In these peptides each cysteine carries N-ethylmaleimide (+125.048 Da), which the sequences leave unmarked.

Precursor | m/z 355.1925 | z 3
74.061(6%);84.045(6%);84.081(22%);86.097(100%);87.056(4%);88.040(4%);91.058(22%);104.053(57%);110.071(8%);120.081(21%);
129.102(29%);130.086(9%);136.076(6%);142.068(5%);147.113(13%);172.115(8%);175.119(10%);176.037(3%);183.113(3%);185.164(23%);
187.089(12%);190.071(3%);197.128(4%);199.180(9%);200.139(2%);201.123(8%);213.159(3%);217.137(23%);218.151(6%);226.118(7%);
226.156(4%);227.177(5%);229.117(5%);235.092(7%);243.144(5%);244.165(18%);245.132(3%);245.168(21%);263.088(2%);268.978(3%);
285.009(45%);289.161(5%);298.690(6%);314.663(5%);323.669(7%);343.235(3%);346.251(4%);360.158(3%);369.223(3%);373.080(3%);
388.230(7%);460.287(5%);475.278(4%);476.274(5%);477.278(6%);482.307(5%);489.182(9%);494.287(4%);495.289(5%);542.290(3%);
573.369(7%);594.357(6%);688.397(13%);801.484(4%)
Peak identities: 147.113 is y1; 74.061 is y1++; 218.151 is y2; 346.251 is y3; 460.287 is y4; 573.369 is y5; 688.397 is y6; 801.484 is y7; 263.088 is b2; 129.102 is y1-H2O; 130.086 is y1-NH3; 200.139 is y2-H2O; 201.123 is y2-NH3; 235.092 is a2; 360.158 is internal MLD; 84.081 is imm. K-NH3; 86.097 is imm. L/I; 87.056 is imm. N; 88.040 is imm. D; 104.053 is imm. M
First choice: MMLDLNKAK 0.99
PTMs: none | Calculated mass: 1062.5566 Da | Error: -0.8 ppm | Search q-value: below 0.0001 | Protein match: Trifunctional enzyme subunit beta, mitochondrial (Hadhb, Q60587) | Neutral mass: 1062.556 Da | Residues the ladder does not order: none

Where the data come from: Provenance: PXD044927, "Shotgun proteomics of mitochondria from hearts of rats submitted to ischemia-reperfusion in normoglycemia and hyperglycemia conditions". Derived from Rattus norvegicus. Study of how hyperglycemia affects heart sensitivity to ischemia-reperfusion. Isolated rat hearts were perfused ex vivo with normoglycemic or hyperglycemic Krebs-Henseleit buffer and submitted to ischemia-reperfusion, and cardiac mitochondria were analysed by label-free shotgun proteomics. The sample: material: cardiac mitochondria; treatment: ex vivo ischemia-reperfusion; medium: hyperglycemic Krebs-Henseleit buffer. The digest was prepared with trypsin. MS/MS acquired on Q Exactive HF.